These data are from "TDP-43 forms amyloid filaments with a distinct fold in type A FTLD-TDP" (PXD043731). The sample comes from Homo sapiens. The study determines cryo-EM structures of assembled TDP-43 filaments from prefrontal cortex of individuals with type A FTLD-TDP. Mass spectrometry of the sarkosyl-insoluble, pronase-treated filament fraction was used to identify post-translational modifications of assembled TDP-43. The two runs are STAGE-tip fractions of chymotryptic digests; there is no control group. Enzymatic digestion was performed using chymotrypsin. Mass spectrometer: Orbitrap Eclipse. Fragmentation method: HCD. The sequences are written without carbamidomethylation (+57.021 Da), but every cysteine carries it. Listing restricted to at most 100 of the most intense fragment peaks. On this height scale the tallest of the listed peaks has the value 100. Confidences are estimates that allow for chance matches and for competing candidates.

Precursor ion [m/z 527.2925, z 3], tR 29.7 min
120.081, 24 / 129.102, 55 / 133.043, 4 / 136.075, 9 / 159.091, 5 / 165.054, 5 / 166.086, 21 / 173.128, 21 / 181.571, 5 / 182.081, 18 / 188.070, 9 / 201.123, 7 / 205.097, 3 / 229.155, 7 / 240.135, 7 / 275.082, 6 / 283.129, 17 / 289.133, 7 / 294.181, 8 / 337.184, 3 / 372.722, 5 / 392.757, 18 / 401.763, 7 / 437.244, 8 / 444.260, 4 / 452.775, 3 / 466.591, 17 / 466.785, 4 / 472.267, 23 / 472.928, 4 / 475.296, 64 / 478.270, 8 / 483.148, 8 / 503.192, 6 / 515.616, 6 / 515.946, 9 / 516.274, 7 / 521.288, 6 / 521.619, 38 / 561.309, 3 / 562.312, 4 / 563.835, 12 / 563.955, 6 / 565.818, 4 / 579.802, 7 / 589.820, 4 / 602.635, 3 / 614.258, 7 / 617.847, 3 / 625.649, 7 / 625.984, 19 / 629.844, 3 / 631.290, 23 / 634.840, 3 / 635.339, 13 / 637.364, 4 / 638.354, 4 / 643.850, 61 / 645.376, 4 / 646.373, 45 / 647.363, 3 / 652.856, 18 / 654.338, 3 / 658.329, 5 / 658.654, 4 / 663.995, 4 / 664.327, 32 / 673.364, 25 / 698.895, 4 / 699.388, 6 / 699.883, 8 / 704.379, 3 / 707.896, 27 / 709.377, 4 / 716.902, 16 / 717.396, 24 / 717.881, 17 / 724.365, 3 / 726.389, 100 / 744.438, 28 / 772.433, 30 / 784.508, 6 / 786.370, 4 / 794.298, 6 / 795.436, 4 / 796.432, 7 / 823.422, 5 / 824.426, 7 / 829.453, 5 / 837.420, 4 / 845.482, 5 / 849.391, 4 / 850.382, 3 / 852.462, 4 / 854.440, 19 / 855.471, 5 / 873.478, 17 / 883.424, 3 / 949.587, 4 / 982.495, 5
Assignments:
- 726.389: y12²⁺
- 475.296: y7²⁺
- 643.850: b11²⁺
- 646.373: y11²⁺
- 521.619: parent-NH3³⁺
- 707.896: b12²⁺
- 120.081: imm(F)
- 631.290: b6
- 472.267: b8²⁺
- 166.086: y1
- 717.881: y12-NH3²⁺
- 635.339: b11-NH3²⁺
- 294.181: y2
- 699.883: b12-NH3²⁺ 13C
- 614.258: b6-NH3
- 289.133: b2
- 699.388: b12-NH3²⁺
- 275.082: int(CGG)
- 521.288: parent-H2O³⁺
- 466.785: y7-NH3²⁺
- 949.587: y7
- 637.364: y5
- 133.043: imm(C(cam))
- 698.895: b12-H2O²⁺
- 634.840: b11-H2O²⁺
Best hit: KCGGIDKR[+28.0313]TIEKF [65%]; else KCGGIDK[+28.0313]RTIEKF [25%]
Too few site-determining ions to place the modification firmly.